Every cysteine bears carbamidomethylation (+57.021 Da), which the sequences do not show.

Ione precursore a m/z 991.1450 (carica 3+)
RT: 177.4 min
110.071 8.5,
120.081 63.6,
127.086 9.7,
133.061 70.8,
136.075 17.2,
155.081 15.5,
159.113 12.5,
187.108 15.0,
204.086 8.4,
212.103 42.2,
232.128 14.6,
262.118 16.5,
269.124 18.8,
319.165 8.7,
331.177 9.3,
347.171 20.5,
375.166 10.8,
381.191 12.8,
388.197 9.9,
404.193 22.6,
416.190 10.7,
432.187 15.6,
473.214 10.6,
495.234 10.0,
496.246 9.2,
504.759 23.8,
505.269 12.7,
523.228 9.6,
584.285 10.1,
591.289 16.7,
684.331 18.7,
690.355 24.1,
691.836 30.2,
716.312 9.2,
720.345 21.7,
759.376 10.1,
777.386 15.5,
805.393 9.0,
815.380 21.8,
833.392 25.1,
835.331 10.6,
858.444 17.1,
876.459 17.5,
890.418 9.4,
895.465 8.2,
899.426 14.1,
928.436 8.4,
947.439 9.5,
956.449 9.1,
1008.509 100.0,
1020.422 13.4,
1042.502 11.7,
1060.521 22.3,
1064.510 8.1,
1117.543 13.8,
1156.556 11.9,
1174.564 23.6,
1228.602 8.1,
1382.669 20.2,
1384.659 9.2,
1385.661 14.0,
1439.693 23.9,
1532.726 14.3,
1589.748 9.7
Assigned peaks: 133.061 is y1 +N; 232.128 is y2 +V; 319.165 is y3 +S; 684.331 is y6 +HEV; 1008.509 is y10; 504.759 is y10++; 1228.602 is y12 +GY; 1382.669 is y14 +PG; 691.836 is y14++; 1439.693 is y15 +G; 720.345 is y15++; 899.426 is y19++; 956.449 is y21++ +GG; 262.118 is b3 +FGG; 523.228 is b6 +FGG; 833.392 is b10; 890.418 is b11 +G; 947.439 is b12 +G; 1060.521 is b13 +L; 1117.543 is b14 +G; 1174.564 is b15 +G; 1385.661 is b18 +PGG; 1532.726 is b19 +F; 1589.748 is b20 +G; 496.246 is y10-NH3++; 716.312 is b9-H2O; 815.380 is b10-H2O; 1042.502 is b13-H2O; 1156.556 is b15-H2O; 495.234 is a6; 805.393 is a10; 127.086 is int(GP-CO); 155.081 is int(GP); 159.113 is int(VS-CO); 187.108 is int(VS); 212.103 is int(GGP); 269.124 is int(GGPG); 375.166 is int(PGGY); 416.190 is int(PGGFG); 591.289 is int(PGGIHE); 110.071 is Imm-H; 120.081 is Imm-F; 136.075 is Imm-Y
Putative peptide: FGGFGGPGGVGGLGGPGGFGPGGYPGGIHEVSVN, probability 0.99
Theoretical neutral mass: 2970.4049 Da
Explained intensity: 76%
Protein: Keratin, type II cytoskeletal 2 epidermal (KRT2, P35908)
Position in protein: 123-156
Organism: Homo sapiens
Neutral mass: 2970.413 Da

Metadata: Sample species: Homo sapiens. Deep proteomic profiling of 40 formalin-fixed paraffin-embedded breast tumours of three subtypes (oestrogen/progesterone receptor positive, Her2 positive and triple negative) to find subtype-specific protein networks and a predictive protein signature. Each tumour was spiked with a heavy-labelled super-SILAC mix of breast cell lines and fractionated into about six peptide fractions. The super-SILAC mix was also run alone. The sample: material: breast tumour tissue (FFPE) spiked with super-SILAC mix. The technique used to fragment the peptides was HCD.